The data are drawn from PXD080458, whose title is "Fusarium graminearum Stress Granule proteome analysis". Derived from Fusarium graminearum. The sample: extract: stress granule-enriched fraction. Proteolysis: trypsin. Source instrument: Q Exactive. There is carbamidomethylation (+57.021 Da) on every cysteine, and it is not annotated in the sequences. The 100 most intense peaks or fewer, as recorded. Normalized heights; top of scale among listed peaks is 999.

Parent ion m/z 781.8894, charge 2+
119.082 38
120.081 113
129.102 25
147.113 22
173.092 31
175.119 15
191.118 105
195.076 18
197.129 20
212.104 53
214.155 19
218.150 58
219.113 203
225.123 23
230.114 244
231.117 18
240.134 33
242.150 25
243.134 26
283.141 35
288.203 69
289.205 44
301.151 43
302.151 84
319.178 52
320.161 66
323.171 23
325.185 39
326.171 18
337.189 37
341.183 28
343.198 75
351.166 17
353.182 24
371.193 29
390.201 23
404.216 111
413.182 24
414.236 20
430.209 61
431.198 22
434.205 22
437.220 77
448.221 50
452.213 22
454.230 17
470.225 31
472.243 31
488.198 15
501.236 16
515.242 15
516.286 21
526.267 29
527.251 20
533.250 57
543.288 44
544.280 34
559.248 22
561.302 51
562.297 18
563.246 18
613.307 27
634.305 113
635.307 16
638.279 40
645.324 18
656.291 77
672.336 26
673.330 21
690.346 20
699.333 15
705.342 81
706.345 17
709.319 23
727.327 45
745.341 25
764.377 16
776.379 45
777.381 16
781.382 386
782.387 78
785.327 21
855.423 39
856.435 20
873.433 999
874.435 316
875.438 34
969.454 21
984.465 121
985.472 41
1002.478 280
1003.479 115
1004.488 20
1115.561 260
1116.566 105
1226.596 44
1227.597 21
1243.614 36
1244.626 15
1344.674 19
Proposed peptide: FATQLEPAATEGEAK, probability 0.99
Theoretical neutral mass: 1561.7624 Da; Bonds covered: 11 of 14; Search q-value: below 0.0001; Source protein: hydroxymethylglutaryl-CoA lyase (FG00638.1, I1RAV0); Position in protein: 136-150; Species: Gibberella zeae; Precursor neutral mass: 1561.764 Da
Labelled peaks: 147.113 y1, 218.150 y2, 404.216 y4, 634.305 y6, 705.342 y7, 776.379 y8, 873.433 y9, 437.220 y9^2+, 1002.478 y10, 1115.561 y11, 1243.614 y12, 1344.674 y13, 219.113 b2, 320.161 b3, 448.221 b4, 561.302 b5, 690.346 b6, 129.102 y1-18, 515.242 y5-18, 855.423 y9-18, 984.465 y10-18, 1226.596 y12-17, 613.307 y12-18^2+, 302.151 b3-18, 430.209 b4-18, 431.198 b4-17, 543.288 b5-18, 544.280 b5-17, 672.336 b6-18, 191.118 a2, 173.092 int(AT), 212.104 int(TQ-18), 214.155 int(QL-28), 225.123 int(LE-18), 230.114 int(TQ), 240.134 int(PAA), 242.150 int(QL), 243.134 int(LE), 283.141 int(ATQ-18), 301.151 int(ATQ), 325.185 int(TQL-18), 341.183 int(PAAT), 343.198 int(TQL), 353.182 int(QLE-18), 371.193 int(QLE), 414.236 int(ATQL), 470.225 int(PAATE), 472.243 int(TQLE), 120.081 immonium F, 231.117 int(TQ) isotope, 635.307 y6 isotope, 706.345 y7 isotope, 777.381 y8 isotope, 874.435 y9 isotope, 875.438 y9 2nd isotope, 985.472 y10-18 isotope, 1003.479 y10 isotope, 1004.488 y10 2nd isotope, 1116.566 y11 isotope, 1227.597 y12-17 isotope, 1244.626 y12 isotope